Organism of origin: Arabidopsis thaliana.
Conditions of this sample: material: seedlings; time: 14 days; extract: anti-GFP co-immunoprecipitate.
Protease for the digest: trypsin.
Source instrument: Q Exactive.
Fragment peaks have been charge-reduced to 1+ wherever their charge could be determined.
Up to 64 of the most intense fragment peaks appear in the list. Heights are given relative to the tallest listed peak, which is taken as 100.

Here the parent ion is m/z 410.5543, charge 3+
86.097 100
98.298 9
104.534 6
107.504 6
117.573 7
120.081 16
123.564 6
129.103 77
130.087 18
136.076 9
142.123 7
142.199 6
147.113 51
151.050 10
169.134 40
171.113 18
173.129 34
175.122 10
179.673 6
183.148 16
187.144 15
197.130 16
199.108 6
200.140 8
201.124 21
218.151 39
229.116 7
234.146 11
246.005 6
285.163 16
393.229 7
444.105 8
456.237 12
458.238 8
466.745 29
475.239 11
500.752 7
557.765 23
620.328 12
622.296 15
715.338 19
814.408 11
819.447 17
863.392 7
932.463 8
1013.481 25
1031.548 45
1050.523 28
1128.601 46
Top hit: TPVENSLRDAK
Confidence in the match: almost certain
Mods: none | Formula: C51H88N16O19 | Backbone bonds with an ion: 5 of 10 | Observed mass: 1228.641 Da | Stretches of unproven order: E4-D9
Ion assignments:
86.097  imm. L/I
129.103  y(1)-H2O
130.087  y(1)-NH3
147.113  y(1)
169.134  int. PV-CO
171.113  a(2)
197.130  int. PV
199.108  b(2)
200.140  y(2)-H2O
201.124  y(2)-NH3
218.151  y(2)
229.116  int. VE
466.745  y(8) 2+
1031.548  y(9)
1128.601  y(10)